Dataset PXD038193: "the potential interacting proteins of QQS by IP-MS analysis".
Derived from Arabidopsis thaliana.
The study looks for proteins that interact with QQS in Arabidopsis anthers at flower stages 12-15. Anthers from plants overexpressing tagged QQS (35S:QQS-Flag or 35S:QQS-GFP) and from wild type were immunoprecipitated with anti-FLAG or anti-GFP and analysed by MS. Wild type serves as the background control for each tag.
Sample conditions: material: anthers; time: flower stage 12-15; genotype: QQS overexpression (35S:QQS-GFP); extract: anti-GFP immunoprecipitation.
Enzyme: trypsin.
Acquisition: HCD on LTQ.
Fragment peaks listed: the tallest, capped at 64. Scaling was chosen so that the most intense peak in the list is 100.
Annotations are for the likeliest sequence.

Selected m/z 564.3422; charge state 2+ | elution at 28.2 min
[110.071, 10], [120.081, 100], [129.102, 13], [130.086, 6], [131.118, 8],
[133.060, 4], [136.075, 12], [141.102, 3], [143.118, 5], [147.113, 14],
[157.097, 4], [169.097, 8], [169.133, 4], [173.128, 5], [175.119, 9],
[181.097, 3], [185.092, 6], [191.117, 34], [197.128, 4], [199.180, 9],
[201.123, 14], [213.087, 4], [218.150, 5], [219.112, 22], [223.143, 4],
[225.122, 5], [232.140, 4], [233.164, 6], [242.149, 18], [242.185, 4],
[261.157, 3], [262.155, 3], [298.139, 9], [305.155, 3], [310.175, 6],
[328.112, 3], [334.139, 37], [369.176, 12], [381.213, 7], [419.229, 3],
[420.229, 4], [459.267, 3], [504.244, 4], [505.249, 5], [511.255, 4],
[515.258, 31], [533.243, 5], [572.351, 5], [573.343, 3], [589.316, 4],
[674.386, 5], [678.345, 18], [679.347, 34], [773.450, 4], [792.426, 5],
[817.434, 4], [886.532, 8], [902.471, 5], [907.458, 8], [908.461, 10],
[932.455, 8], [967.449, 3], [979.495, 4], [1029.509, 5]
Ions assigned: y(1)-H2O (129.102), y(1)-NH3 (130.086), y(1) (147.113), b(2)-NH3 (225.122), b(2) (242.149), y(2) (261.157), y(5) (573.343), y(6) (674.386), y(7) (773.450), y(8) (886.532)
Putative IDs: {"LQLVTAQINK": "90%"}
PTMs: none
Monoisotopic mass: 1126.6710 Da
Explained intensity: 13%
Measured neutral mass: 1126.670 Da